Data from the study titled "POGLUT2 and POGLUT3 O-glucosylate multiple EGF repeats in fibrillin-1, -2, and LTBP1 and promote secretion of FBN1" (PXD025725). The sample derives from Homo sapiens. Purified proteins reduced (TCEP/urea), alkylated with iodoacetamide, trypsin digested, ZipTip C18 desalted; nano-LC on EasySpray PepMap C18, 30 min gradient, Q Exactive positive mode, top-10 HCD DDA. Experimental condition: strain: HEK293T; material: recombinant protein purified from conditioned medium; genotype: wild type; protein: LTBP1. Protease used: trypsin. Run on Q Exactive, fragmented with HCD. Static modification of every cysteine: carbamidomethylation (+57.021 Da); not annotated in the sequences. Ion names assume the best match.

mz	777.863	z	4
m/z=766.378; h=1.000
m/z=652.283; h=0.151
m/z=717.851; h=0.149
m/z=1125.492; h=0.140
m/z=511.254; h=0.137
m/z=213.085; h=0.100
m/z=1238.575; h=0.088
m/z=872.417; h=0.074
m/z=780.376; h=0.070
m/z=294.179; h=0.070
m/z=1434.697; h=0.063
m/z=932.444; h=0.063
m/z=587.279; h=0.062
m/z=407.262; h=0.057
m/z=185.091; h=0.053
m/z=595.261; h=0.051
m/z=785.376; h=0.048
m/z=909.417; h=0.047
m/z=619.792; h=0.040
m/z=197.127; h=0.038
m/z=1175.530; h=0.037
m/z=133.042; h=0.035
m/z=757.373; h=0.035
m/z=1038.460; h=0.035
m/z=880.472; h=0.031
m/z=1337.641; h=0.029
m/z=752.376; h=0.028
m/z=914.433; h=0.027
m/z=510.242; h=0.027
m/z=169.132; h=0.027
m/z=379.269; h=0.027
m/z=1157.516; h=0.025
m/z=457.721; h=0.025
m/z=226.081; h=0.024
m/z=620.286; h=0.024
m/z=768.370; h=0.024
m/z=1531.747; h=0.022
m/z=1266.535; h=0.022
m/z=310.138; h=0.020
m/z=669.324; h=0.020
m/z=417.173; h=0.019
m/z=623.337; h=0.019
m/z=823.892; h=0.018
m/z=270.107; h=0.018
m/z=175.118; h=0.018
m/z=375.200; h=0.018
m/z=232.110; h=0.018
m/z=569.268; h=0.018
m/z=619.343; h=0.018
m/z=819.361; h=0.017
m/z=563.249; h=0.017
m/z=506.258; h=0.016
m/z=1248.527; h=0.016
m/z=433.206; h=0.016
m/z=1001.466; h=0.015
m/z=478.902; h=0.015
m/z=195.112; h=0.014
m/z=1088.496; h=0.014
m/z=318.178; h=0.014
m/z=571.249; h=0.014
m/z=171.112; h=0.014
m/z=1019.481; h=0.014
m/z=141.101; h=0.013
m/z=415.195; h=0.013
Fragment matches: 175.12 -> y1 | 595.26 -> y4 | 652.28 -> y5 | 780.38 -> y6 | 909.42 -> y7 | 1038.46 -> y8 | 1125.49 -> y9 | 563.25 -> y9(2+) | 1238.58 -> y10 | 619.79 -> y10(2+) | 1337.64 -> y11 | 669.32 -> y11(2+) | 1434.70 -> y12 | 717.85 -> y12(2+) | 478.90 -> y12(3+) | 1531.75 -> y13 | 766.38 -> y13(2+) | 511.25 -> y13(3+) | 823.89 -> y14(2+) | 872.42 -> y15(2+) | 171.11 -> b2 | 318.18 -> b3 | 375.20 -> b4 | 587.28 -> b6 | 785.38 -> b8 | 932.44 -> b9 | 1019.48 -> b10 | 1266.54 -> b12 | 757.37 -> y13-18(2+) | 569.27 -> b6-18 | 914.43 -> b9-18 | 1001.47 -> b10-18 | 1088.50 -> b11-18 | 1248.53 -> b12-18 | 169.13 -> int(VP-28) | 185.09 -> int(PD-28) | 195.11 -> int(PP) | 197.13 -> int(VP) | 213.09 -> int(PD) | 270.11 -> int(GPD) | 294.18 -> int(PPV) | 310.14 -> int(PDP) | 407.26 -> int(PPVI) | 417.17 -> int(FGPD) | 433.21 -> int(PTFS) | 506.26 -> int(PDPPV) | 619.34 -> int(PDPPVI) | 623.34 -> int(PPVISE) | 133.04 -> imm C(cam)
Rank 1: IGFGPDPTFSSCVPDPPVISEEKGPCYR (very strong)
Modified residues: only the fixed ones; Formula: C138H206N34O44S2; Theoretical neutral mass: 3107.4369 Da; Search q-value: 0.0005; Source protein: Latent-transforming growth factor beta-binding protein 1 (LTBP1, Q14766); Species: Homo sapiens; Observed mass: 3107.423 Da; Residues whose order the peaks leave open: I1-G2, P5-D6, P7-T8, S11-C12, P25-Y27